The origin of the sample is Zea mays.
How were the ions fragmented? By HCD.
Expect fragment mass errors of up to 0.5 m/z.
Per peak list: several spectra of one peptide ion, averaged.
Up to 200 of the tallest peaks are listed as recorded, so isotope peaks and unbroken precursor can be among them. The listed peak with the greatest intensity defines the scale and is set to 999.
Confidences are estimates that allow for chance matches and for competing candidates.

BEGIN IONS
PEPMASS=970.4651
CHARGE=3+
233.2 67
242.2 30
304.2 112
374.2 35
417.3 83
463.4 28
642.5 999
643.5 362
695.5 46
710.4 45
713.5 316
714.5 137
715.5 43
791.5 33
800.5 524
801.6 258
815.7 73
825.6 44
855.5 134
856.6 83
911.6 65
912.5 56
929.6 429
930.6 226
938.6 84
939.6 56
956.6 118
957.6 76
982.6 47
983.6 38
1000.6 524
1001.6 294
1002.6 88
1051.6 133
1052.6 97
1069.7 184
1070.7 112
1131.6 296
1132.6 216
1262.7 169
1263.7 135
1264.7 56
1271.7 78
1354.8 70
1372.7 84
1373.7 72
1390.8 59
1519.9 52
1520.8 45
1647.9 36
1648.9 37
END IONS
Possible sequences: {"FLESHLQTISDTFQMMAESAPGALER": "99%"}
Modifications: none
Share of listed intensity explained: 90%
Order not fixed by the main ion series: F1-Q7, S10-D11, P21-A23, E25-R26
Assignments: 233.2: a2, 304.2: y2, 417.3: y3, 642.5: y6, 643.5: y6 M+1, 695.5: y7-H2O, 710.4: b6-NH3, 713.5: y7, 714.5: y7 M+1, 800.5: y8, 801.6: y8 M+1, 815.7: b14-H2O++, 855.5: b7, 856.6: b7 M+1, 911.6: y9-H2O, 929.6: y9, 930.6: y9 M+1, 938.6: b8-H2O, 956.6: b8, 957.6: b8 M+1, 1000.6: y10, 1001.6: y10 M+1, 1051.6: b9-H2O, 1069.7: b9, 1070.7: b9 M+1, 1131.6: y11, 1132.6: y11 M+1, 1262.7: y12, 1263.7: y12 M+1, 1271.7: b11, 1354.8: b12-H2O, 1372.7: b12, 1390.8: y13, 1519.9: b13, 1520.8: b13 M+1, 1647.9: b14, 1648.9: b14 M+1